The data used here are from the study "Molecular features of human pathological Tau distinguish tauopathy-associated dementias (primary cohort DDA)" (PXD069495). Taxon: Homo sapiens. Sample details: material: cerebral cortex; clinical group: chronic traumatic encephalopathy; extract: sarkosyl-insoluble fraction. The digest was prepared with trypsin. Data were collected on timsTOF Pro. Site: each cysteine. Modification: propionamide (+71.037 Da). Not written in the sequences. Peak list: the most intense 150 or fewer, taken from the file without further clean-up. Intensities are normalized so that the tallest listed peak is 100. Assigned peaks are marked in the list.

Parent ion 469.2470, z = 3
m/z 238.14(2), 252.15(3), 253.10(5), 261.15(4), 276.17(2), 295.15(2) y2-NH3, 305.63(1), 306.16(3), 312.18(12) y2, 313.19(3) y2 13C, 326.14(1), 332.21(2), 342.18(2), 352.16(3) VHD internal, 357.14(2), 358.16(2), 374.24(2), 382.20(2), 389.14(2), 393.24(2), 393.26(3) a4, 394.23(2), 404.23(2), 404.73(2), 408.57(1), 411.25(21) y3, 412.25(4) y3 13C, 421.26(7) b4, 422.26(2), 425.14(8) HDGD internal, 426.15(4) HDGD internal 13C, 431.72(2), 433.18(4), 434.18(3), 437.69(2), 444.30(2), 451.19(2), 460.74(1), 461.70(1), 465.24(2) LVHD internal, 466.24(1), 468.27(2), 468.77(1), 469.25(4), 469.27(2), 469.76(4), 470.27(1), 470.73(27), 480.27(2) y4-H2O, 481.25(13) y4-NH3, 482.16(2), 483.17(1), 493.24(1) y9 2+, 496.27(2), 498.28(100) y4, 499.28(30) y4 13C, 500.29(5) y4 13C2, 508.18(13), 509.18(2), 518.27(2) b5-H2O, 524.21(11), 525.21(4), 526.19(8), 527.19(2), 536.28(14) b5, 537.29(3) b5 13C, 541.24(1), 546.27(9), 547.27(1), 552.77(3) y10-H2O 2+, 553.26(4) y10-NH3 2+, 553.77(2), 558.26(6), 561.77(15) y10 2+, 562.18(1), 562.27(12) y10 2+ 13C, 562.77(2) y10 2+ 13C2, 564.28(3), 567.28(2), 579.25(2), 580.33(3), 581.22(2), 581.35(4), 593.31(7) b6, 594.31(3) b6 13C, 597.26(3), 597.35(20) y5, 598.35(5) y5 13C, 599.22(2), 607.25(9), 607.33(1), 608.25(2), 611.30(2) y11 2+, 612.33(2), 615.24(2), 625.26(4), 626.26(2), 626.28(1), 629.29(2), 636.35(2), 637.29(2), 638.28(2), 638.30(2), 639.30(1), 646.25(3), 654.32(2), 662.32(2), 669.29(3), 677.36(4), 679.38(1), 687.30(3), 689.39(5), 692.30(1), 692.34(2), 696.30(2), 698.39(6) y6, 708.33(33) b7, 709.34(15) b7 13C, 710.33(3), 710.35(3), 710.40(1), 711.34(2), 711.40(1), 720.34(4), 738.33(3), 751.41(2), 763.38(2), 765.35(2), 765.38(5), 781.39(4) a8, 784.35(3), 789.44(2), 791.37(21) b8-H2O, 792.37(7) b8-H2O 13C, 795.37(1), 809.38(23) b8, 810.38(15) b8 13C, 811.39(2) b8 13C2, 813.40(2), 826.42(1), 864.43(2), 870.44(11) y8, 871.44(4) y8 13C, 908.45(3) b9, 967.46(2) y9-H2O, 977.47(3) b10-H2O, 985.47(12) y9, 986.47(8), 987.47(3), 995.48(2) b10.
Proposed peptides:
1. ALVHDGDTVSVHR (confidence 0.99)
Explained intensity: 61% | Cleavages seen: 10 of 12 | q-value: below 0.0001 | Residues the ladder does not order: A1-L2, H12-R13